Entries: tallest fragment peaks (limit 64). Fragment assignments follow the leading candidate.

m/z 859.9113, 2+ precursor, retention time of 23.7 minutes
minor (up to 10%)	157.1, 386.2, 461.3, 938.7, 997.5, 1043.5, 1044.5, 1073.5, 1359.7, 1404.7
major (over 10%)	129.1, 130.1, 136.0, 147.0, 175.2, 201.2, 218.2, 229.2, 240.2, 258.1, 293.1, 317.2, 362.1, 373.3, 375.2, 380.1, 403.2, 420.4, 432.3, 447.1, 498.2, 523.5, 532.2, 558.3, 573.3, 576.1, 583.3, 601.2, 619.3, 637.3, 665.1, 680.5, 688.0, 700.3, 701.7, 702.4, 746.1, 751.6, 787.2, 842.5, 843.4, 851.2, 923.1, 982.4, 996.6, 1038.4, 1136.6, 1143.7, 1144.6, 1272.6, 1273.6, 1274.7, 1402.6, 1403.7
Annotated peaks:
y12++	746.1
b12++	751.6
precursor-H2O++	851.2
b13++	787.2
b11++	701.7
y3	317.2
y1-H2O	129.1
b10++ or y10++	637.3
y2	218.2
b2	229.2
y1	147.0
y9	1143.7
y11++	680.5
a2 or y2-NH3	201.2
y5	583.3
b10	1273.6
y8	996.6
y9 M+1	1144.6
b11	1402.6
y10	1272.6
b5	576.1
b4	447.1
b10 M+1	1274.7
b5-H2O	558.3
b9	1136.6
y8 M+1	997.5
y11	1359.7
Assignment: LDMSEFQERHEVAK, probability 99%
Calculated monoisotopic mass: 1717.8094 Da; Intensity explained: 51%; Bonds covered: 10 of 13; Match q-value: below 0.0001; Species: Mus musculus; Measured neutral mass: 1717.808 Da

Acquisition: Sample organism: Mus musculus. Sample details: strain: TX1072 female embryonic stem cell line or derived clone; material: embryonic stem cell nuclear extract; extract: anti-FLAG immunoprecipitation, on-bead digest. Protein digestion was performed with trypsin. Data were collected with HCD fragmentation on Orbitrap Fusion. Fragment masses are of low resolution, good to about 0.5 m/z.